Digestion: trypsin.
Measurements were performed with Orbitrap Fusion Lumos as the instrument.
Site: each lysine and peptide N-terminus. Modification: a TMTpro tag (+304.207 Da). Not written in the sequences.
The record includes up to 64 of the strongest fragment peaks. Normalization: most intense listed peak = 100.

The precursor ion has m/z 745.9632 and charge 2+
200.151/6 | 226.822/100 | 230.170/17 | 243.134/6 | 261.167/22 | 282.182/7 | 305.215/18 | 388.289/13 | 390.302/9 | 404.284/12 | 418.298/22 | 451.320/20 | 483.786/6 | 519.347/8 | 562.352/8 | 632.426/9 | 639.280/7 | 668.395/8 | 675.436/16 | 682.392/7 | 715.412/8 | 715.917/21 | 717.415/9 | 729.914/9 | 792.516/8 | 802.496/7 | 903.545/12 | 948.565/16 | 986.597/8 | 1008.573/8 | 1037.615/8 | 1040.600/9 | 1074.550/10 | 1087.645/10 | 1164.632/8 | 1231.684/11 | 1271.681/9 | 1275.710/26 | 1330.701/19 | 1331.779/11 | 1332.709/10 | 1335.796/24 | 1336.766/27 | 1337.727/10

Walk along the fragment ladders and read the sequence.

Precursor m/z = 745.9632, charge = 2+, neutral mass = 1489.912 Da.

From a start of water plus a proton (19.018), the y ions read from the C-terminal end:
y1 451.320: +432.302 = K(+304.21)
y3 717.415: +266.095 = maybe E + H; order not shown
y 986.597: +269.182 = maybe L/I + R; order not shown
y 1087.645: +101.048 = T
What is left from the last y ion to MH+: 403.27 = V with the terminal +304.21

b series from the N-terminal end, starting value H+ (1.007):
b1 404.284: +403.277 = V with the terminal +304.21
b3 562.352: +158.068 = maybe A + S, or G + T; order not shown
b4 675.436: +113.084 = L/I
b6 903.545: +228.109 = maybe D + L/I, or E + V, or M + P; order not shown
b7 1040.600: +137.055 = H
From the final b ion to the full peptide (MH+, water subtracted): 432.31 = K(+304.21)

Given the precursor mass, the b ion at 562.352 and the y ion at 986.597 break bonds that are 57.02 apart: G
Given the precursor mass, the b ion at 675.436 and the y ion at 717.415 break bonds that are 99.08 apart: V
Given the precursor mass, the b ion at 903.545 and the y ion at 717.415 break bonds that are 129.03 apart: E

The match is VTGIVEHK (calculated mass 1489.911 Da). These steps cannot tell L from I.

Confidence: 99%
Interpreted peaks: {"451.320": "y1", "717.415": "y3", "986.597": "y6", "1087.645": "y7", "404.284": "b1", "562.352": "b3", "675.436": "b4", "903.545": "b6", "1040.600": "b7", "305.215": "intact tag"}